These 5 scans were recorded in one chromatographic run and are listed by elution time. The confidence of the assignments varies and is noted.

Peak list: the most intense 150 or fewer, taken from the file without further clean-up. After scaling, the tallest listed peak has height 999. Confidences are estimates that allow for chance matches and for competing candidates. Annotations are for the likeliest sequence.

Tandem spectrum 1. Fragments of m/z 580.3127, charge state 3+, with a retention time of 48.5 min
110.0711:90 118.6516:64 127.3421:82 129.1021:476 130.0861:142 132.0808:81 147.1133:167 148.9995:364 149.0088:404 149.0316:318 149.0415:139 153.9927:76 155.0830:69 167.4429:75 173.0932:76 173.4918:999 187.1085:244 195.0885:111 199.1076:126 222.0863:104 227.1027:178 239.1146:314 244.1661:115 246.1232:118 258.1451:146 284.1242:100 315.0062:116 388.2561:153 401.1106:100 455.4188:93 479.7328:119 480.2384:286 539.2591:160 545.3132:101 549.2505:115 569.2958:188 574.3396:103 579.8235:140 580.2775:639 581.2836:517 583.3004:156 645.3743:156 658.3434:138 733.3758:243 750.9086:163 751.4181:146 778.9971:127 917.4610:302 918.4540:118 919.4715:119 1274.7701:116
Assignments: y1 = 147.1133, y3 = 388.2561, y4 = 574.3396, y5 = 645.3743, y12^2 = 750.9086, b2 = 239.1146, b5 = 539.2591, b10^2 = 583.3004, y1-H2O = 129.1021, y1-NH3 = 130.0861, y2-NH3 = 258.1451, imm H = 110.0711
Call: THKGDIK[Carboxymethyl]QQAWIQK [65%]

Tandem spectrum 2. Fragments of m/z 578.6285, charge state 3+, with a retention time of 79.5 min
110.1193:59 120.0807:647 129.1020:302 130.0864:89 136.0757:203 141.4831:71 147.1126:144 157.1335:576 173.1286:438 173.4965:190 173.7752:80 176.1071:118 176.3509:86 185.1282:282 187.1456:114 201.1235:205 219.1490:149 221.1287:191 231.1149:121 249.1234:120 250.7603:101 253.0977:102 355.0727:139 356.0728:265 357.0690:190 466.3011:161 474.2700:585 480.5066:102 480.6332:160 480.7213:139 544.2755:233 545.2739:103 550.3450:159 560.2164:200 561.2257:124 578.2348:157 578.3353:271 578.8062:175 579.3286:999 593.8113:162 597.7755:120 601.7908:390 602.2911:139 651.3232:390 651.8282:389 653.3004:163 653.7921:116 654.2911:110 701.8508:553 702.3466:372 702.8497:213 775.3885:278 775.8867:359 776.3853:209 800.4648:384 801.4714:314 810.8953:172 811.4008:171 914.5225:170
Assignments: none made
Call: no reliable match

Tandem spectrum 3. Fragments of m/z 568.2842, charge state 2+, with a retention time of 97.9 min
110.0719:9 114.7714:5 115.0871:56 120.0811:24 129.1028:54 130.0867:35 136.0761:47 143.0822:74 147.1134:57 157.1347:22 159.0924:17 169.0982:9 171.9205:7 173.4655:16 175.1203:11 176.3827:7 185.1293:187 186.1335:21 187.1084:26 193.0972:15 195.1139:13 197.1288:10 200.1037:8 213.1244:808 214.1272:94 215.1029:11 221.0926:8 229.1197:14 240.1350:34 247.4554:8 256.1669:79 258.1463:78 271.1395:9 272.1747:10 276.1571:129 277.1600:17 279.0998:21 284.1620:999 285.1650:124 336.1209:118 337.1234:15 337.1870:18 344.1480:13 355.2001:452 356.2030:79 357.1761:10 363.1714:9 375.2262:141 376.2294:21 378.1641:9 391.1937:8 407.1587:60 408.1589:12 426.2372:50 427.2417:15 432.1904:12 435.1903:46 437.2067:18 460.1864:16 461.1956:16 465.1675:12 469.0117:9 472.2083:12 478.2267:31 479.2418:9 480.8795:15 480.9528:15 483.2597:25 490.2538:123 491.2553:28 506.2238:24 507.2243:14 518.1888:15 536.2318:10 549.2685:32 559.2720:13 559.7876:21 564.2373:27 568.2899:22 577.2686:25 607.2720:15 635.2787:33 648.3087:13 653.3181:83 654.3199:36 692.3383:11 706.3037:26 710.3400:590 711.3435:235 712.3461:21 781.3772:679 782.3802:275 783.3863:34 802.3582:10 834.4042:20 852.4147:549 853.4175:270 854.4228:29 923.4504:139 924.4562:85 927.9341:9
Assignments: y1 = 147.1134, y2 = 276.1571, y3 = 375.2262, y4 = 490.2538, y5 = 653.3181, y6 = 710.3400, y7 = 781.3772, y7^2 = 391.1937, y8 = 852.4147, y9 = 923.4504, b2 = 213.1244, b3 = 284.1620, b4 = 355.2001, b5 = 426.2372, b6 = 483.2597, y1-H2O = 129.1028, y1-NH3 = 130.0867, y2-H2O = 258.1463, y8-H2O = 834.4042, b2-H2O = 195.1139, b4-H2O = 337.1870, a2 = 185.1293, a3 = 256.1669, p^2 = 568.2899, int AA-CO = 115.0871, int AA = 143.0822, int DV-CO = 187.1084, int GY-CO = 193.0972, int AAG = 200.1037, int DV = 215.1029, int GY = 221.0926, int VE = 229.1197, int AAAG = 271.1395, int YD = 279.0998, int GYD = 336.1209, int DVE = 344.1480, int AAGY = 363.1714, int AGYD = 407.1587, int GYDV = 435.1903, imm Y = 136.0761, a2 M+1 = 186.1335, b2 M+1 = 214.1272, y2 M+1 = 277.1600, b3 M+1 = 285.1650, int GYD M+1 = 337.1234, b4 M+1 = 356.2030, y3 M+1 = 376.2294, int AGYD M+1 = 408.1589, b5 M+1 = 427.2417, y4 M+1 = 491.2553, y5 M+1 = 654.3199, y6 M+1 = 711.3435, y6 M+2 = 712.3461, y7 M+1 = 782.3802, y7 M+2 = 783.3863, y8 M+1 = 853.4175, y8 M+2 = 854.4228, y9 M+1 = 924.4562
Call: [Formyl]-ALAAAGYDVEK [90%]
Mods: formylation on the N-terminus
Residues the ladder does not order: A1-L2

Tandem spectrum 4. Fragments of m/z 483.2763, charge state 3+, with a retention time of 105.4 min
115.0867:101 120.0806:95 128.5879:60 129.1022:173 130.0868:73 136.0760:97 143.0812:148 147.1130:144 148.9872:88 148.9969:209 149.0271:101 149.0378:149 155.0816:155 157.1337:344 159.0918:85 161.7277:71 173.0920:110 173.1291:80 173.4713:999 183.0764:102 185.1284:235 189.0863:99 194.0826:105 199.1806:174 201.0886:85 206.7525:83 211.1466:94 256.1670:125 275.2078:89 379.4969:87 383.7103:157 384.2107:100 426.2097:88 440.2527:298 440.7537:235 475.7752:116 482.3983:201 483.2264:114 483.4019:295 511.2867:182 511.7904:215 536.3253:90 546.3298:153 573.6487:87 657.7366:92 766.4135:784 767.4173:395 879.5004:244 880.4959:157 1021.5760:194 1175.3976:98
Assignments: y1 = 147.1130, y4 = 546.3298, y6 = 766.4135, y6^2 = 383.7103, y7 = 879.5004, y7^2 = 440.2527, y8^2 = 475.7752, y9 = 1021.5760, y9^2 = 511.2867, b2 = 201.0886, y1-H2O = 129.1022, y1-NH3 = 130.0868, b2-H2O = 183.0764, a2 = 173.0920, int LAA = 256.1670, imm Y = 136.0760, y6^2 M+1 = 384.2107, y7^2 M+1 = 440.7537, y9^2 M+1 = 511.7904, y6 M+1 = 767.4173, y7 M+1 = 880.4959
Call: EALLAALGYK[Carboxymethyl]NVK [70%]

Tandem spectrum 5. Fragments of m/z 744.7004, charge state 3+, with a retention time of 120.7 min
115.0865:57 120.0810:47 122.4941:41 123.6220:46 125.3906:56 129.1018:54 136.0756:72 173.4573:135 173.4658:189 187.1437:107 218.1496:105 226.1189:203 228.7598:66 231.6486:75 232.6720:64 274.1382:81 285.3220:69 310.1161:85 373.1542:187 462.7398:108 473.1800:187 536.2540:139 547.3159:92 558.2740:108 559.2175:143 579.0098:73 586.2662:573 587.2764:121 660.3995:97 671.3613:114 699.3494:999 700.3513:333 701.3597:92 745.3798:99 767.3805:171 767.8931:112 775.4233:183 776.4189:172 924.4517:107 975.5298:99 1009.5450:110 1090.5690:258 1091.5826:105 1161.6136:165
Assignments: y2 = 218.1496, y5 = 547.3159, y6 = 660.3995, y7 = 775.4233, y9 = 975.5298, y10 = 1090.5690, y11 = 1161.6136, y14^2 = 767.3805, b3 = 310.1161, b4 = 473.1800, b5 = 586.2662, b6 = 699.3494, b8 = 924.4517, b8^2 = 462.7398, b9^2 = 536.2540, y1-H2O = 129.1018, a5 = 558.2740, int PQ = 226.1189, int PQM[Oxidation] = 373.1542, int PQM[Oxidation]AD = 559.2175, imm Y = 136.0756, b6 M+1 = 700.3513, b6 M+2 = 701.3597
Call: N[Deamidated]GHYIIPQM[Oxidation]ADSLDLSELAK [95%]
Mods: deamidation on N1 and oxidation on M9
Residues the ladder does not order: N1-H3, P7-Q8, S12-L13, S16-L18, A19-K20

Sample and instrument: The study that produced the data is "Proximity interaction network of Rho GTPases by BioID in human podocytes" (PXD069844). Sample origin: Homo sapiens. The sample: material: immortalized podocytes, streptavidin pulldown; treatment: BioID bait Rac1; genotype: nucleotide-free mutant. The peptides come from proteins digested with trypsin. Spectra from Orbitrap Fusion.